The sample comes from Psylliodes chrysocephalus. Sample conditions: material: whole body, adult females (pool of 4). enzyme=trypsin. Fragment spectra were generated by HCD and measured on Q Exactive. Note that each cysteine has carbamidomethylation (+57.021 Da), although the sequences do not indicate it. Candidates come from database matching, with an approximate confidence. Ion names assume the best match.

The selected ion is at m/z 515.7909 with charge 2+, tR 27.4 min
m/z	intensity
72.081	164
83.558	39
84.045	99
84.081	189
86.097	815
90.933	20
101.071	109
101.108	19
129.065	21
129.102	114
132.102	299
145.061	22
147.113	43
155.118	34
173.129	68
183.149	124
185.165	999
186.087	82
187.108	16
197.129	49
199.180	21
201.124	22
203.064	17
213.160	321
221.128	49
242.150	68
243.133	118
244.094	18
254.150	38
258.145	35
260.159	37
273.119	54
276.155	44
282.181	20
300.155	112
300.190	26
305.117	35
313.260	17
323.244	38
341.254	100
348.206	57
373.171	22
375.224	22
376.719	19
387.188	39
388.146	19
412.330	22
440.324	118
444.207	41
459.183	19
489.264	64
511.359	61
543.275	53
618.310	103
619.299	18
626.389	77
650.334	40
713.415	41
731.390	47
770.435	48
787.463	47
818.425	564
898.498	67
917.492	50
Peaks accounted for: 147.113 = y1 +K, 276.155 = y2 +E, 375.224 = y3 +V, 489.264 = y4 +N, 618.310 = y5 +E, 731.390 = y6 +I, 818.425 = y7 +S, 917.492 = y8 +V, 213.160 = b2 +LV, 300.190 = b3 +S, 129.102 = y1-H2O, 258.145 = y2-H2O, 282.181 = b3-H2O, 185.165 = a2, 173.129 = internal SI-CO, 187.108 = internal VS, 201.124 = internal SI, 243.133 = internal IE, 244.094 = internal EN, 444.207 = internal SIEN, 72.081 = imm(V), 84.045 = imm(E-H2O), 84.081 = imm(K-NH3), 86.097 = imm(L/I), 101.108 = imm(K)
Leading candidate: LVSIENVEK [near certain]
Modifications: none
Elemental formula: C45H79N11O16
Bond coverage: 8 of 8
Source protein: C-type lectin domain-containing protein (PSYICH_LOCUS13217, A0A9P0D2A9)
Position in protein: 202-210
Residues whose order the peaks leave open: none
Another precursor seems to contribute: KIVVADSGQL/2 at m/z 515.30, with 132.102 = y1, 260.159 = y2, 341.254 = b3, 440.324 = b4, 511.359 = b5, 626.389 = b6, 713.415 = b7, 770.435 = b8, 898.498 = b9